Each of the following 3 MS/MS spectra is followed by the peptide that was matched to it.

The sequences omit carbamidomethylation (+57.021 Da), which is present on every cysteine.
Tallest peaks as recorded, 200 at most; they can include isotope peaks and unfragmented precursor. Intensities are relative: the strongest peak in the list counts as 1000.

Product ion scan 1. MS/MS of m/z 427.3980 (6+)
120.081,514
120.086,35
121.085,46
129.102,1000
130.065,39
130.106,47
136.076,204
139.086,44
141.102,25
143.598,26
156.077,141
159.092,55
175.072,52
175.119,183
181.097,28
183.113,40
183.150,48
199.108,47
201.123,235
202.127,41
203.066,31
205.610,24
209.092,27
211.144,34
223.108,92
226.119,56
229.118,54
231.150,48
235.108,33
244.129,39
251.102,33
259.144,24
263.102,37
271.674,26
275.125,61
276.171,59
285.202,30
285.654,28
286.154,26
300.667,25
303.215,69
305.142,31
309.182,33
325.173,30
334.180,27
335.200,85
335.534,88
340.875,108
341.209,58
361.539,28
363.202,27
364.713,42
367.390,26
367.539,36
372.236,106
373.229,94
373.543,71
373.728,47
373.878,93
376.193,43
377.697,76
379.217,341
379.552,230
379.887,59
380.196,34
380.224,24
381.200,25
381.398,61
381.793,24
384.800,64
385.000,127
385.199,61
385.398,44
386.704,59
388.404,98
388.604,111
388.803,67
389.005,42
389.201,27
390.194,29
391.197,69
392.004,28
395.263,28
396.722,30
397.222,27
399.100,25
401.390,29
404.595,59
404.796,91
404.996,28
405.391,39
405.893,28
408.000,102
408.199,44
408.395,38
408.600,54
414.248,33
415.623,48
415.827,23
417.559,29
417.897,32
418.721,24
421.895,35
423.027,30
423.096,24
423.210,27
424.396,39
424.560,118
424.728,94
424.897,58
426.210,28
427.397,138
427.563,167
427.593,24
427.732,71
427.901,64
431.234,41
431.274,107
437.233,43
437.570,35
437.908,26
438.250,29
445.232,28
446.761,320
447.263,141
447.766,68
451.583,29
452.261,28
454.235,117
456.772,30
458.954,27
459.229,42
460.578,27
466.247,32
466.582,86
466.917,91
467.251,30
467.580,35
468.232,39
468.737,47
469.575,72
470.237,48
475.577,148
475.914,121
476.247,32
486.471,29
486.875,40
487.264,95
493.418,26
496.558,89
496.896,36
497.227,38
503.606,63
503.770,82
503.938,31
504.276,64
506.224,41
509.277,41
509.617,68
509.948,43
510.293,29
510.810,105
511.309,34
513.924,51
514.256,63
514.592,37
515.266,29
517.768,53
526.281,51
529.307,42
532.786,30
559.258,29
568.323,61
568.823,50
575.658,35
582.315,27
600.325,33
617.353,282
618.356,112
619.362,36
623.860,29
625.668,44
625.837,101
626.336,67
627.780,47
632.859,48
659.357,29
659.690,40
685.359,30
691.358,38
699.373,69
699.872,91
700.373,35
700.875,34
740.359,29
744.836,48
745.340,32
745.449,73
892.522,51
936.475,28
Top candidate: DSRKPTSYVKFDDKFKWQKR, 99%
Calculated mass: 2558.3394 Da; Share of listed intensity explained: 54%; Measured neutral mass: 2558.344 Da
Assignments:
120.081	imm F
121.085	imm F iso1
136.076	imm Y
143.598	y2-NH3 2+
159.092	imm W
175.072	a2
175.119	y1
181.097	PT-H2O internal
199.108	PT internal
203.066	b2
223.108	SY-CO internal
235.108	FD-CO internal
244.129	DK internal
251.102	SY internal
263.102	FD internal
276.171	KF internal
285.202	y2-H2O
300.667	y4-NH3 2+
303.215	y2
309.182	y4 2+
334.180	b6-H2O 2+
340.875	y7 3+
341.209	y7 3+ iso1
364.713	y5-NH3 2+
372.236	SRK internal
373.229	y5 2+
373.728	y5 2+ iso1
377.697	b7-H2O 2+
379.217	y8 3+
379.552	y8 3+ iso1
379.887	y8 3+ iso2
380.224	y8 3+ iso3
386.704	b7 2+
391.197	KFD internal
414.248	y3-NH3
417.559	y9 3+
417.897	y9 3+ iso1
424.396	p-H2O 6+
424.560	p-NH3 6+
424.728	p-NH3 6+ iso1
424.897	p-NH3 6+ iso2
427.397	p 6+
427.563	p 6+ iso1
427.732	p 6+ iso2
427.901	p 6+ iso3
431.274	y3
437.233	b11 3+
437.570	b11 3+ iso1
437.908	b11 3+ iso2
438.250	y6-NH3 2+
446.761	y6 2+
447.263	y6 2+ iso1
447.766	y6 2+ iso2
459.229	b8-H2O 2+
466.582	y10 3+
466.917	y10 3+ iso1
467.251	y10 3+ iso2
468.232	b8 2+
470.237	b4-NH3
475.577	b12 3+
475.914	b12 3+ iso1
476.247	b12 3+ iso2
487.264	b4
506.224	KFDD internal
509.277	y11 3+
509.617	y11 3+ iso1
509.948	y11 3+ iso2
510.810	y7 2+
511.309	y7 2+ iso1
513.924	b13 3+
514.256	b13 3+ iso1
514.592	b13 3+ iso2
517.768	b9 2+
568.323	y8 2+
568.823	y8 2+ iso1
600.325	y4-NH3
617.353	y4
618.356	y4 iso1
619.362	y4 iso2
625.668	y14 3+
625.837	y9 2+
626.336	y9 2+ iso1
659.357	y15 3+
659.690	y15 3+ iso1
685.359	b6
699.373	y10 2+
699.872	y10 2+ iso1
700.373	y10 2+ iso2
700.875	y10 2+ iso3
745.449	y5
892.522	y6

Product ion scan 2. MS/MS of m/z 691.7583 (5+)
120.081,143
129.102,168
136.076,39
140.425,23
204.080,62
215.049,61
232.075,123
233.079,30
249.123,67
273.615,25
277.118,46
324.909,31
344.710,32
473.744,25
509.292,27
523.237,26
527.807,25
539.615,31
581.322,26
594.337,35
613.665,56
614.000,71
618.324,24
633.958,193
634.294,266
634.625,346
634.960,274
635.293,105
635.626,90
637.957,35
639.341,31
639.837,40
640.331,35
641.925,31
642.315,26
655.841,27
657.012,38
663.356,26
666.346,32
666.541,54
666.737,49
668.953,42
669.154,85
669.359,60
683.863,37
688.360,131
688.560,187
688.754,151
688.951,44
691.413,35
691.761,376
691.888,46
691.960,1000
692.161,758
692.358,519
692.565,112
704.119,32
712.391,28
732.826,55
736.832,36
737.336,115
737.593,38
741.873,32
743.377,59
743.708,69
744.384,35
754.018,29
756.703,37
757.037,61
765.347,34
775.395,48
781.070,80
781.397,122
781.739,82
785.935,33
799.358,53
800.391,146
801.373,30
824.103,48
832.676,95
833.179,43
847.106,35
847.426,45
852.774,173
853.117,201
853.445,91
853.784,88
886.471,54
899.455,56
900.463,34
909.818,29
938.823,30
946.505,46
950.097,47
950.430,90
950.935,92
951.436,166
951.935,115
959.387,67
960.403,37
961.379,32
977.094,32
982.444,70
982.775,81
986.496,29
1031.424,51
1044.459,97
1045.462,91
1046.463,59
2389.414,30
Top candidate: DRQIESAVSKLMEETRQEHLKEEERKQK, 90%
Calculated mass: 3453.7634 Da; Share of listed intensity explained: 44%; Measured neutral mass: 3453.755 Da
Assignments:
129.102	y1-H2O
344.710	y5 2+
473.744	y7 2+
594.337	y9 2+
613.665	y14 3+
614.000	y14 3+ iso1
642.315	b5
688.360	p-NH3 5+
688.560	p-NH3 5+ iso1
688.754	p-NH3 5+ iso2
688.951	p-NH3 5+ iso3
691.761	p 5+
691.960	p 5+ iso1
692.161	p 5+ iso2
692.358	p 5+ iso3
743.377	y17 3+
743.708	y17 3+ iso1
756.703	b19 3+
757.037	b19 3+ iso1
781.070	y18 3+
800.391	b7
852.774	y20 3+
899.455	b8
900.463	b8 iso1
946.505	y7
986.496	b9

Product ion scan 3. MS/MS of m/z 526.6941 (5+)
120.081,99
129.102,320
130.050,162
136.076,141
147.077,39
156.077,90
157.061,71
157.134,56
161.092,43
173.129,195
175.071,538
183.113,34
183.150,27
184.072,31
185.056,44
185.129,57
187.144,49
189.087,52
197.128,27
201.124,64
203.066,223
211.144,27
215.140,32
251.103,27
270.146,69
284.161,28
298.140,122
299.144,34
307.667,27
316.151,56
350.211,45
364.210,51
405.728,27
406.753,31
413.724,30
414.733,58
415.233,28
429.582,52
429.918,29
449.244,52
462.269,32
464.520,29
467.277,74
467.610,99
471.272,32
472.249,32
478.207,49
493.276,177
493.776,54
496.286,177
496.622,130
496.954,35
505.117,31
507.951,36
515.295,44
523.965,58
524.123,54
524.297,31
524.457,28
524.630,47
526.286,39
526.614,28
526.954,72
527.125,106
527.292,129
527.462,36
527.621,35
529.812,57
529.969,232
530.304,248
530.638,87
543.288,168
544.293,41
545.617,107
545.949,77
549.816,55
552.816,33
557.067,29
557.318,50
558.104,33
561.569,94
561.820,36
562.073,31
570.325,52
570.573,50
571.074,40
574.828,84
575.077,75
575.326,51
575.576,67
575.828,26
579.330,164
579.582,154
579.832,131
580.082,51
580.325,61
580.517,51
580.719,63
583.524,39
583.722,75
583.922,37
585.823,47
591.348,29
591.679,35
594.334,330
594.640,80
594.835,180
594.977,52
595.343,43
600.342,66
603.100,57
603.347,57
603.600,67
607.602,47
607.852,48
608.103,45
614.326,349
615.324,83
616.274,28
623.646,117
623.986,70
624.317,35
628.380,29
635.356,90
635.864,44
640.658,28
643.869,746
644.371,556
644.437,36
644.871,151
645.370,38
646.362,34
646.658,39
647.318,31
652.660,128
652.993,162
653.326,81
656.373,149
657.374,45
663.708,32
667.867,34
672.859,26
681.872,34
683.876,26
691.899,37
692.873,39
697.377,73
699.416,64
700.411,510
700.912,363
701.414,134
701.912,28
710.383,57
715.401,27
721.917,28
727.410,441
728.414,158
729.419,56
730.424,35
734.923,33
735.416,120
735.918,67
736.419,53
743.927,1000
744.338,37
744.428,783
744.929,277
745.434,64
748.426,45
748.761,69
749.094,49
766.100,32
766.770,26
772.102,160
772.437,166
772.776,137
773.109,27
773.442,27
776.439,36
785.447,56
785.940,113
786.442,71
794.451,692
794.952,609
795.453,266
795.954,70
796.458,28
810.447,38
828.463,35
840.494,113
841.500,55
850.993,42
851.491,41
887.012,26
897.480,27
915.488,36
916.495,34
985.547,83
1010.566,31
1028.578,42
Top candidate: DSLAVRSEALTSLVERKQKTRNQ, 99%
Calculated mass: 2628.4307 Da; Share of listed intensity explained: 59%; Measured neutral mass: 2628.434 Da
Assignments:
130.050	y1-NH3
147.077	y1
157.134	LA-CO internal
161.092	TS-CO internal
173.129	SL-CO internal
175.071	a2
183.113	SL-H2O internal
185.056	b2-H2O
185.129	LA internal
187.144	LT-CO internal
189.087	TS internal
197.128	LT-H2O internal
201.124	SL internal
203.066	b2
215.140	LT internal
298.140	b3-H2O
299.144	b3-H2O iso1
316.151	b3
429.582	y10 3+
429.918	y10 3+ iso1
467.277	y11 3+
467.610	y11 3+ iso1
472.249	VRSE internal
496.286	y12 3+
496.622	y12 3+ iso1
496.954	y12 3+ iso2
529.812	y8 2+
529.969	y13 3+
530.304	y13 3+ iso1
530.638	y13 3+ iso2
585.823	y9-NH3 2+
591.348	y15 3+
591.679	y15 3+ iso1
594.334	y9 2+
594.835	y9 2+ iso1
635.356	y10-NH3 2+
643.869	y10 2+
644.371	y10 2+ iso1
644.871	y10 2+ iso2
645.370	y10 2+ iso3
646.362	y5
691.899	y11-NH3 2+
700.411	y11 2+
700.912	y11 2+ iso1
701.414	y11 2+ iso2
701.912	y11 2+ iso3
715.401	y18 3+
734.923	y12-H2O 2+
735.416	y12-NH3 2+
735.918	y12-NH3 2+ iso1
736.419	y12-NH3 2+ iso2
743.927	y12 2+
744.428	y12 2+ iso1
744.929	y12 2+ iso2
745.434	y12 2+ iso3
748.426	y19 3+
748.761	y19 3+ iso1
749.094	y19 3+ iso2
772.102	y20 3+
772.437	y20 3+ iso1
772.776	y20 3+ iso2
773.109	y20 3+ iso3
785.447	y13-H2O 2+
785.940	y13-NH3 2+
786.442	y13-NH3 2+ iso1
794.451	y13 2+
794.952	y13 2+ iso1
795.453	y13 2+ iso2
795.954	y13 2+ iso3
828.463	b22 3+
850.993	y14 2+
851.491	y14 2+ iso1
985.547	y17-H2O 2+

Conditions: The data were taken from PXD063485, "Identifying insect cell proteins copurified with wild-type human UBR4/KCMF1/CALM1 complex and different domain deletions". The sample is from Trichoplusia ni. Conditions of this sample: strain: High Five cells; material: purified recombinant human UBR4/KCMF1/CALM1 complex with copurified insect proteins; extract: HisTrap affinity and size-exclusion purification. The digestion used Asp-N. Fragmentation was carried out by HCD, with Orbitrap Exploris 480 as the instrument.